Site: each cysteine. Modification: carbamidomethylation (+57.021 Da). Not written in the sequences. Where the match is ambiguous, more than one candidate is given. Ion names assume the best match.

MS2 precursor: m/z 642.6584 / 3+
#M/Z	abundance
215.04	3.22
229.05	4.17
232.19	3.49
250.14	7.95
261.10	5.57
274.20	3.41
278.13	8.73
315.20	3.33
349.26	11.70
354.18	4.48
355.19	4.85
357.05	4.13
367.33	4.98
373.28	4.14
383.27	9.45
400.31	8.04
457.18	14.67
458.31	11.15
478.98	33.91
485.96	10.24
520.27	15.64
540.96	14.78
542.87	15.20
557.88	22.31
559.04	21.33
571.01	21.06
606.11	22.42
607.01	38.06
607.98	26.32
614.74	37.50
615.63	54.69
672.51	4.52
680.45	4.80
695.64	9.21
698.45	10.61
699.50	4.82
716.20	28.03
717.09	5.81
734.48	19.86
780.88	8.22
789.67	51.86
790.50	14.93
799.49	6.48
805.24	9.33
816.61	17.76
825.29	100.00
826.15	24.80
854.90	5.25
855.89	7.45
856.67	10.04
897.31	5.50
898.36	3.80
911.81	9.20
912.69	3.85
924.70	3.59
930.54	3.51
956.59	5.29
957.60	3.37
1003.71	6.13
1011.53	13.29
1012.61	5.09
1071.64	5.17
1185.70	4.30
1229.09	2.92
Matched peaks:
250.14  a2
278.13  b2
349.26  b3
520.27  y6
606.11  y13-H2O 2+
614.74  y13 2+
672.51  y14 2+
680.45  b6-H2O
698.45  b6
699.50  b6 isotope
716.20  y15 2+
734.48  y8
789.67  y16 2+
825.29  y17 2+
1003.71  y11
Candidate sequences:
- NYAFSDPKPTATIASGGTK	secure
Calculated monoisotopic mass: 1924.9531 Da
Precursor error: +0.2 ppm
Intensity explained: 38%
Bond coverage: 8 of 18
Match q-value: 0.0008
Residues the ladder does not order: N1-Y2, P7-K8, P9-A11, T12-I13, A14-K19

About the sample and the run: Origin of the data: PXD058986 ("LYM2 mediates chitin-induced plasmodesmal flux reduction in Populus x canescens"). This one is from Populus tremula x Populus alba. Conditions of this sample: strain: INRA 717-1B4; material: leaf; extract: chitin bead affinity pull-down, SDS-PAGE gel slice in-gel tryptic digest. The protease here was trypsin. MS used: LTQ Orbitrap Velos. Expect fragment mass errors of up to 0.5 m/z.